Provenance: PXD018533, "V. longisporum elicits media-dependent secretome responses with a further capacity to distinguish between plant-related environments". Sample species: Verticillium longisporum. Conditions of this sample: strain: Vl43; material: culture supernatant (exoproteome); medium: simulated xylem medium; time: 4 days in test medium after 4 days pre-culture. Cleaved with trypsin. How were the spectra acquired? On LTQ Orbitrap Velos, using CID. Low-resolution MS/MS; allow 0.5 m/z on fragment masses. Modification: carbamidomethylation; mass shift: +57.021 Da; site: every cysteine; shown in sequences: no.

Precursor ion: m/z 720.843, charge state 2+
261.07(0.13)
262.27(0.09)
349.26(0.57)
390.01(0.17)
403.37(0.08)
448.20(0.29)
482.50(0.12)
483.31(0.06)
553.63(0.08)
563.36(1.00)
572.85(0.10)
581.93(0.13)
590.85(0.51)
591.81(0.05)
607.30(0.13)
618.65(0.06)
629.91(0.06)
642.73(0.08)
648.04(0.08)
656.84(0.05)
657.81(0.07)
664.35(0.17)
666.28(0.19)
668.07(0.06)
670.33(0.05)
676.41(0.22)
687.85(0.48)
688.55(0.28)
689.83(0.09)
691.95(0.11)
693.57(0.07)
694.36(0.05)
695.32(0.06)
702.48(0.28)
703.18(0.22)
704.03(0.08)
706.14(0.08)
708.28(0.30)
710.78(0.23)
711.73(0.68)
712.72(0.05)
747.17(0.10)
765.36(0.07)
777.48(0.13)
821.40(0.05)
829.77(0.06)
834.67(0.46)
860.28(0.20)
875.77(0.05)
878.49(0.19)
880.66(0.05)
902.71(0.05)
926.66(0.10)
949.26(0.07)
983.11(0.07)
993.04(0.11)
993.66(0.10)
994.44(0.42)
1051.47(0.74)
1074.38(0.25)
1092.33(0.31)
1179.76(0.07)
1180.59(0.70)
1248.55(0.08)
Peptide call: IFEGCGTIDVSSR - 99%
Modified residues: only the fixed ones; Elemental formula: C60H97N17O22S; Theoretical neutral mass: 1439.6715 Da; Intensity explained: 58%; Backbone bonds with an ion: 10 of 12; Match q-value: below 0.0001; Source protein: Right handed beta helix domain-containing protein (HYQ45_008337, A0A8I2ZLP5); Location: 89-101; Protein's organism: Verticillium longisporum; Neutral mass: 1439.671 Da
Fragment annotation:
- y3 +SSR, 349.26
- y4 +V, 448.20
- y5 +D, 563.36
- y6 +I, 676.41
- y7 +T, 777.48
- y8 +G, 834.67
- y9 +C, 994.44
- y10 +G, 1051.47
- y11 +E, 1180.59
- y11^2+, 590.85
- b2 +IF, 261.07
- b5 +EGC, 607.30
- b6 +G, 664.35
- b7 +T, 765.36
- b8 +I, 878.49
- b9 +D, 993.66
- b10 +V, 1092.33
- b11 +S, 1179.76
- b12-H2O, 1248.55
- precursor-H2O^2+, 711.73